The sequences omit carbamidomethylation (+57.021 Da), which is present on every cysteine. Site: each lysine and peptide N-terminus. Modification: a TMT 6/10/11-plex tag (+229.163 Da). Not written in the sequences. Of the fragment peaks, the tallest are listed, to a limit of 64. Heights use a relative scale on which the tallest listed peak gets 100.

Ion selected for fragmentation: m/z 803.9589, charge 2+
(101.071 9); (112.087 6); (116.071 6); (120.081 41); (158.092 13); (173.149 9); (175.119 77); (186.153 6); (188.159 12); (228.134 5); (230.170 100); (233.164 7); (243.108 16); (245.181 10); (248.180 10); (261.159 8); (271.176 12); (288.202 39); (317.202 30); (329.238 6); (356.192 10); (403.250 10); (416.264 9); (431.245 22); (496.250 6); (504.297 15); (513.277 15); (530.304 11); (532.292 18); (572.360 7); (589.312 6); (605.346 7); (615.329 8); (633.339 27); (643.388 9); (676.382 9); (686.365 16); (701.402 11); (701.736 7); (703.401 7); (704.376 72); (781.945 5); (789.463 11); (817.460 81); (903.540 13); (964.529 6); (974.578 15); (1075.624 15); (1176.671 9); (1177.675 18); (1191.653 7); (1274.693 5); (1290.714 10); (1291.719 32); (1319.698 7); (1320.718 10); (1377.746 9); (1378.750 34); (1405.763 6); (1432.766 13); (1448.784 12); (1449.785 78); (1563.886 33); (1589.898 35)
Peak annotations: imm Q (101.07), imm R-NH3 (112.09), imm F (120.08), y1-NH3 (158.09), y1 (175.12), int(IN) (228.13), intact tag (230.17), int(IF-CO) (233.16), int(NQ) (243.11), int(IF) (261.16), y2-NH3 (271.18), y2 (288.20), b1 (317.20), int(INQ) (356.19), a2 (403.25), y3 (416.26), b2 (431.25), a3 (504.30), y4-NH3 (513.28), y4 (530.30), b3 (532.29), a4 (605.35), b4-H2O (615.33), b4 (633.34), y5 (643.39), a5 (676.38), b5-H2O (686.37), b5 (704.38), a6 (789.46), b6 (817.46), y7 (903.54), b7 (964.53), y8 (974.58), y9 (1075.62), y10 (1176.67), b9 (1191.65), y11 (1290.71)
Sequence: SNTTAIFINQIR (60%); SNTTALFINQIR (40%)
I/L variants: identical fragment masses.
Observed mass: 1605.903 Da

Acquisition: Origin (species): Staphylococcus aureus. Recorded for this sample: tmt mix: ticagrelor doses and temperatures (2D thermal proteome profiling). The sample was digested using trypsin. The data come from Q Exactive.